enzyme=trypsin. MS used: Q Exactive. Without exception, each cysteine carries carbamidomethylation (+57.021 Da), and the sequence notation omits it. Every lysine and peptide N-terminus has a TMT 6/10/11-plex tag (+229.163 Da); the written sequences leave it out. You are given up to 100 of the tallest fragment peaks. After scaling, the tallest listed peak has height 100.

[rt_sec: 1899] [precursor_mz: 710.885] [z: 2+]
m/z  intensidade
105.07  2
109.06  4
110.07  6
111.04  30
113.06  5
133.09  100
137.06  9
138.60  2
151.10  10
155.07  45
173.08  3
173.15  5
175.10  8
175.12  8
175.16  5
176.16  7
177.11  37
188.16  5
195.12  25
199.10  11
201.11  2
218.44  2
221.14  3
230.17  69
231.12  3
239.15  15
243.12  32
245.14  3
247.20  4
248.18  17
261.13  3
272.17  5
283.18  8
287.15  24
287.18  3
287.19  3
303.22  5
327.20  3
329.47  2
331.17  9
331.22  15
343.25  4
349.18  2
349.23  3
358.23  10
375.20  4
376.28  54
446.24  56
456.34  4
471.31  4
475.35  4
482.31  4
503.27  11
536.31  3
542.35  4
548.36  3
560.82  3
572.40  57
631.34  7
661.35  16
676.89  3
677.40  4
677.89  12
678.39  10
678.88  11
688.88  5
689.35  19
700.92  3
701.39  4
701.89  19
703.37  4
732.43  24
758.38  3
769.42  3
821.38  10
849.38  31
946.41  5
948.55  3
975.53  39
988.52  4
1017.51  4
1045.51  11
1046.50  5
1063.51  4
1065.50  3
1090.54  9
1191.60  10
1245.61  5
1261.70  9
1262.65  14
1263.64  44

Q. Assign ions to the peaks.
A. whole tag = 230.17, a1 = 303.22, b1 = 331.22, y1 = 376.28, b2 = 446.24, y2 = 475.35, b3 = 503.27, y3 = 572.40, a4 = 661.35, b4 = 689.35, prec-H2O 2+ = 701.89, y4 = 732.43, a5 = 821.38, b5 = 849.38, y6 = 975.53, b7 = 1045.51, y7 = 1090.54

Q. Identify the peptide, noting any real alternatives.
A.
1) TDGWCPVK: 99%

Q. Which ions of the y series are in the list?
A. y1, y2, y3, y4, y6 and y7.